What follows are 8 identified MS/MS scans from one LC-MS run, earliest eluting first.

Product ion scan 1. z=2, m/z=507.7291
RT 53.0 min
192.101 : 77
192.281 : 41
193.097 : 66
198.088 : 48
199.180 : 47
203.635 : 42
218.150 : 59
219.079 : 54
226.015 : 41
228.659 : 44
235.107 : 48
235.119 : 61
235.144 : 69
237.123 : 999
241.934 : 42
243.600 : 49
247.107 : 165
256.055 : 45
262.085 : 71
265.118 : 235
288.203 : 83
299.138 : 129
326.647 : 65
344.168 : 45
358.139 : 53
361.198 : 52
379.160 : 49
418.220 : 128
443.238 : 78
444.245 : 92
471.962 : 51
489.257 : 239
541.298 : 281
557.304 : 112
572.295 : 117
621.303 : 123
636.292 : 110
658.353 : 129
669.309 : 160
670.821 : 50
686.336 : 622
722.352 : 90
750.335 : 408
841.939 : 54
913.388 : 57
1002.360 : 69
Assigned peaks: 361.198: y2, 418.220: y3, 489.257: y4, 636.292: y5, 750.335: y6, 265.118: b2, 379.160: b3, 344.168: y2-NH3, 572.295: y5-CH4SO, 686.336: y6-CH4SO, 247.107: b2-H2O, 237.123: a2, 219.079: internal M(ox)A, 262.085: internal NM(ox)
Match: TYNM(ox)AGWR (99%)
Theoretical neutral mass: 1013.4389 Da
Explained intensity: 57%
Bond coverage: 5 of 7
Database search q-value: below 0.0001

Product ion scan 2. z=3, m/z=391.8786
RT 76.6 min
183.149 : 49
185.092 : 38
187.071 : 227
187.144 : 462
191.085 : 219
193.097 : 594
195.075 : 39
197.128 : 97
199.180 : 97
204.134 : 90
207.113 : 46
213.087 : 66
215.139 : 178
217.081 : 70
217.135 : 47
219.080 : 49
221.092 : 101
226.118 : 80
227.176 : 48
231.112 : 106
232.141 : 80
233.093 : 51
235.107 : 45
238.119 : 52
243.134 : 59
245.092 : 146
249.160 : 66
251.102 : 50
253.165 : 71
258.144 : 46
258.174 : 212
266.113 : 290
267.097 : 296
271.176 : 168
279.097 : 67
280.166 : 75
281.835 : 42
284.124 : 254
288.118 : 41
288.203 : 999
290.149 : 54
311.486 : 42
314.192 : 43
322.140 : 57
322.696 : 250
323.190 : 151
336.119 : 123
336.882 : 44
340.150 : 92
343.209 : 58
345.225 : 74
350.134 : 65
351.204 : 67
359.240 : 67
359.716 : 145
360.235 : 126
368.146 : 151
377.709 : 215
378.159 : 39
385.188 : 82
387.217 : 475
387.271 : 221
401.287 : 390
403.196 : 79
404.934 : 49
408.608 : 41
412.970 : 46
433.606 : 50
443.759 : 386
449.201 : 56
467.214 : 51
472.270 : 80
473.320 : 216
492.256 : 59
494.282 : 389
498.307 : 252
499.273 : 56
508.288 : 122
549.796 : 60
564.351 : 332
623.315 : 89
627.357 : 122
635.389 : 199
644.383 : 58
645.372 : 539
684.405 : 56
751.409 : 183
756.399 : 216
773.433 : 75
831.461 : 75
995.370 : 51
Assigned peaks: 258.174: y4^2, 644.383: y5, 322.696: y5^2, 773.433: y6, 387.217: y6^2, 443.759: y7^2, 494.282: y8^2, 187.071: b2, 288.118: b3, 314.192: y2-NH3, 627.357: y5-NH3, 756.399: y6-NH3, 549.796: y9-H2O^2
Match: GETLEEALRR (99%)
Theoretical neutral mass: 1172.6149 Da
Explained intensity: 20%
Bond coverage: 5 of 9
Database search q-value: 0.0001

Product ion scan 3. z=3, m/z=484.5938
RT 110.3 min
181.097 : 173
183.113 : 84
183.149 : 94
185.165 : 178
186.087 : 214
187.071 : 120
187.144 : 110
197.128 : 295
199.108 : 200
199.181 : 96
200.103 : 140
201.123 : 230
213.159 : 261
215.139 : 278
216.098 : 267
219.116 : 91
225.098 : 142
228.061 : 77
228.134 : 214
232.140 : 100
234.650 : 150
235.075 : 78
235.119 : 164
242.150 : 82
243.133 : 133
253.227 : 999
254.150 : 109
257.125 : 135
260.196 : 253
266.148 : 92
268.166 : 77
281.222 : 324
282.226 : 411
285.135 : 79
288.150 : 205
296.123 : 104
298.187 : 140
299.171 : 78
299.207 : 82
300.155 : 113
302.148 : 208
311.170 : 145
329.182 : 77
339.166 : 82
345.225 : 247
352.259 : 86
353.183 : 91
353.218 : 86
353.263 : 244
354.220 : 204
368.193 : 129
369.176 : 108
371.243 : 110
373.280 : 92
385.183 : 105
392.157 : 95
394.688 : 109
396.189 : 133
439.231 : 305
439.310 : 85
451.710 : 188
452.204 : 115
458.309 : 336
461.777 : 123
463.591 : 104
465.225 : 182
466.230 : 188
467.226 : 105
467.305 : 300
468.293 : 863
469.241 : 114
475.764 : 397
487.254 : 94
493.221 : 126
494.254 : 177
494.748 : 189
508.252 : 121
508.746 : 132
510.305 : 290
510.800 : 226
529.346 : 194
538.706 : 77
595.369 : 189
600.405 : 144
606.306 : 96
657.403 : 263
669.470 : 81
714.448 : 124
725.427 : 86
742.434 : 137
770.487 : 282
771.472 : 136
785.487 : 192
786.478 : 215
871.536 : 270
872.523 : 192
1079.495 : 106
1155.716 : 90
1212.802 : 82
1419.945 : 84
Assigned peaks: 260.196: y2, 373.280: y3, 187.144: y3^2, 600.405: y6, 714.448: y7, 785.487: y8, 461.777: y9^2, 510.305: y10^2, 1079.495: b11, 369.176: b4-CH4SO, 466.230: b5-CH4SO
Match: M(ox)GDIPHANGGLLLK (90%)
Theoretical neutral mass: 1450.7602 Da
Explained intensity: 10%
Bond coverage: 7 of 13
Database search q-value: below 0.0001
Likely also present: SQIASLEASVPPVR (3+), giving 216.098: b2, 329.182: b3, 468.293: y4, 487.254: b5, 725.427: y7

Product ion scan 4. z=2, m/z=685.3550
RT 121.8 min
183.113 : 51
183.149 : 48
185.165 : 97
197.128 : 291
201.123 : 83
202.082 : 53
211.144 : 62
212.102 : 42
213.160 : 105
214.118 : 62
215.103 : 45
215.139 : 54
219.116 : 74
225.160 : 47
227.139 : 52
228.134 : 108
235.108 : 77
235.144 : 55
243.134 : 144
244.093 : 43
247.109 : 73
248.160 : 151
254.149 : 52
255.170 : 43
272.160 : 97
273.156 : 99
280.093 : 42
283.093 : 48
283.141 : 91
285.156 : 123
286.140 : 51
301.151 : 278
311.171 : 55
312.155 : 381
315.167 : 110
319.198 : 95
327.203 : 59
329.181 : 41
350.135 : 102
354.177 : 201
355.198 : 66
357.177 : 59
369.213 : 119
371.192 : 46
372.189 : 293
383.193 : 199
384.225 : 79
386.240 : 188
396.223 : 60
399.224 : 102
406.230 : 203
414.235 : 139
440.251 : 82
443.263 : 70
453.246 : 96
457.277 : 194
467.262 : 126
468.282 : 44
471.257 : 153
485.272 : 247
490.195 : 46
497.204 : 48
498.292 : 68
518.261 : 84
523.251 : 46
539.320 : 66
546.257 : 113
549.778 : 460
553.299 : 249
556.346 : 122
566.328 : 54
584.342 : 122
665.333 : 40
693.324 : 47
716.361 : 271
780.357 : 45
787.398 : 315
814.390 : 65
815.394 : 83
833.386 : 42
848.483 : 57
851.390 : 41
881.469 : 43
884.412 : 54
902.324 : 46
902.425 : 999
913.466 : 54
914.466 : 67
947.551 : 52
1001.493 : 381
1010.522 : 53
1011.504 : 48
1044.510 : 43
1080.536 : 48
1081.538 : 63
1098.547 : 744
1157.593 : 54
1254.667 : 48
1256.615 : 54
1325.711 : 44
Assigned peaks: 248.160: y2, 319.198: y3, 406.230: y4, 553.299: y5, 716.361: y6, 787.398: y7, 902.425: y8, 1001.493: y9, 1098.547: y10, 549.778: y10^2, 272.160: b3, 369.213: b4, 468.282: b5, 884.412: y8-H2O, 1080.536: y10-H2O, 254.149: b3-H2O, 286.140: internal VDA, 312.155: internal PVD, 350.135: internal DAY, 383.193: internal PVDA, 497.204: internal DAYF, 546.257: internal PVDAY, 693.324: internal PVDAYF, 1081.538: y10-H2O iso1
Match: TGLPVDAYFSATK (99%)
Theoretical neutral mass: 1368.6925 Da
Explained intensity: 45%
Bond coverage: 9 of 12
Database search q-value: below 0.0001

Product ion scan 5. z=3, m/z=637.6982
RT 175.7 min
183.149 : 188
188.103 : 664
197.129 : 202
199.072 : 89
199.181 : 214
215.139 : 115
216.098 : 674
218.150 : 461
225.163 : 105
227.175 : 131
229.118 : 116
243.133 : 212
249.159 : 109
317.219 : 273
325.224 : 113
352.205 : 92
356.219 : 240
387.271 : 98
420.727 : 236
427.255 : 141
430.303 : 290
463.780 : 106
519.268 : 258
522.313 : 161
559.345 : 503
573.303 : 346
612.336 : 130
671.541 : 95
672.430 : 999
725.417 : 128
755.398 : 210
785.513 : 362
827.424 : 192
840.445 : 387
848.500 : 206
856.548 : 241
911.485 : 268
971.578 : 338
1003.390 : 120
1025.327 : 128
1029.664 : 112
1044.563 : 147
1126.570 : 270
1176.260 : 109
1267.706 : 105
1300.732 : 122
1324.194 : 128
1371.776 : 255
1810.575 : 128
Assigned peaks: 218.150: y2, 317.219: y3, 430.303: y4, 559.345: y5, 672.430: y6, 785.513: y7, 856.548: y8, 971.578: y9, 1300.732: y12, 1371.776: y13, 848.500: y16^2, 216.098: b2, 827.424: b8, 1126.570: b11, 199.072: b2-NH3, 519.268: b10-H2O^2, 188.103: a2, 197.129: internal PV, 199.181: internal LL-CO, 215.139: internal LE-CO, 227.175: internal LL, 229.118: internal DI, 243.133: internal LE, 325.224: internal PVK, 356.219: internal LLE, 427.255: internal ALLE, 612.336: internal PVKATD
Match: NTPVKATDIDALLELVAK (99%)
Theoretical neutral mass: 1910.0724 Da
Explained intensity: 69%
Bond coverage: 12 of 17
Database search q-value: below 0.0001

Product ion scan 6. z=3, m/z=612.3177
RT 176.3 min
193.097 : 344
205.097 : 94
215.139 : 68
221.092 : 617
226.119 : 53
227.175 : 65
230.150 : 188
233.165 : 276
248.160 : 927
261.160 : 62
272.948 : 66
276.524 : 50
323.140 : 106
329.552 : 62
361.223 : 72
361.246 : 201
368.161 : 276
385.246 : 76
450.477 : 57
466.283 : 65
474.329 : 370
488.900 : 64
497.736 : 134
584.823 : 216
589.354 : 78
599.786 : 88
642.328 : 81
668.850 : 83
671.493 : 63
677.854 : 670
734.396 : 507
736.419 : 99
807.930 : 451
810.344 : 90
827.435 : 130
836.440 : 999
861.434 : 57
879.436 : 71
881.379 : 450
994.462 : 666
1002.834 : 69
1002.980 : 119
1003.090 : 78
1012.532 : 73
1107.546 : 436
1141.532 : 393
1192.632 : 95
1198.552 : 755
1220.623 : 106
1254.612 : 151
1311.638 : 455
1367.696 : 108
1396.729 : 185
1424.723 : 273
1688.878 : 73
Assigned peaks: 248.160: y2, 361.246: y3, 474.329: y4, 589.354: y5, 736.419: y6, 1012.532: y8, 584.823: y9^2, 677.854: y11^2, 734.396: y12^2, 807.930: y13^2, 836.440: y14^2, 221.092: b2, 368.161: b3, 230.150: y2-H2O, 668.850: y11-H2O^2, 827.435: y14-H2O^2, 193.097: a2, 205.097: internal GF, 215.139: internal LT, 227.175: internal LL, 233.165: internal FI-CO, 261.160: internal FI
Match: YGFIADREFFDLLTK (99%)
Theoretical neutral mass: 1833.9301 Da
Explained intensity: 55%
Bond coverage: 11 of 14
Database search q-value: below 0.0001

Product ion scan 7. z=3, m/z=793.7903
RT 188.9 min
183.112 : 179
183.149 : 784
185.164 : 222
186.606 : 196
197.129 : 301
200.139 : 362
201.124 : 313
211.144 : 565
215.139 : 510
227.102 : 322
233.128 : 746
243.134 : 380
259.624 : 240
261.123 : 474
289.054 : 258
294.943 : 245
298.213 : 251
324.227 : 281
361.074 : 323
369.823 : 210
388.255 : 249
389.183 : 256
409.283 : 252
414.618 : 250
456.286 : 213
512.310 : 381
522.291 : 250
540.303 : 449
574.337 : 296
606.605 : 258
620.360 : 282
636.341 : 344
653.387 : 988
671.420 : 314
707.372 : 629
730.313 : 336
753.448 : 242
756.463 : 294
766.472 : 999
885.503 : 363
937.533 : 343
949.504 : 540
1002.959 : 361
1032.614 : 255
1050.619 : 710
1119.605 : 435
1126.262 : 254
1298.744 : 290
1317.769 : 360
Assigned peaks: 636.341: y5, 707.372: y6, 949.504: y8, 1119.605: y10, 211.144: b2, 540.303: b5, 653.387: b6, 766.472: b7, 1050.619: b11, 1317.769: b14, 756.463: y7-CH4SO, 885.503: y8-CH4SO, 522.291: b5-H2O, 1032.614: b11-H2O, 183.149: a2, 512.310: a5, 389.183: internal QM(ox)L
Match: LPESLLIIGGGPIGIELAQM(ox)LTK (90%)
Theoretical neutral mass: 2378.3495 Da
Explained intensity: 47%
Bond coverage: 10 of 22
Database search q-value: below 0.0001

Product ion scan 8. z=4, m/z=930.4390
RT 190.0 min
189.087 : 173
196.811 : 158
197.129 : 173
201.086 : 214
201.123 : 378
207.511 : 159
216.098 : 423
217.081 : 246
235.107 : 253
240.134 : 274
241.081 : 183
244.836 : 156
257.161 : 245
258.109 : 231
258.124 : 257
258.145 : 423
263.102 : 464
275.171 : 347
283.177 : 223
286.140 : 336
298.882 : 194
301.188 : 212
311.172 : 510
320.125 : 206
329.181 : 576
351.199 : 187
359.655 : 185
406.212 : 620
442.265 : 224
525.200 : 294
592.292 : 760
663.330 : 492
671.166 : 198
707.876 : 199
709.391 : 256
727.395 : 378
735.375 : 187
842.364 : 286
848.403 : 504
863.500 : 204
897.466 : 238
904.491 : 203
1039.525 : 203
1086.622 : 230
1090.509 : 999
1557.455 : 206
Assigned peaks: 275.171: y2, 406.212: y3, 592.292: y4, 663.330: y5, 848.403: y7, 1090.509: y9, 216.098: b3, 329.181: b4, 442.265: b5, 727.395: b8, 257.161: y2-H2O, 258.145: y2-NH3, 311.172: b4-H2O, 709.391: b8-H2O, 301.188: a4, 189.087: internal SE-CO, 201.086: internal EA, 201.123: internal SI, 217.081: internal SE, 235.107: internal FD-CO, 258.109: internal QE, 258.124: internal AW, 263.102: internal FD, 286.140: internal IGD, 525.200: internal FDFD
Match: AGSIIGDIFFDFDSSALSSEAQEQLNQNAAWMQK (90%)
Theoretical neutral mass: 3717.7257 Da
Explained intensity: 70%
Bond coverage: 10 of 33
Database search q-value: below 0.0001

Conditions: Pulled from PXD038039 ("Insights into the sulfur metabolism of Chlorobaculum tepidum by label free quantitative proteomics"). The sample is from Chlorobaculum tepidum TLS. Experimental condition: material: whole cell lysate; time: 40 hours post incubation. Proteolytic enzyme: trypsin. Fragmentation type: HCD.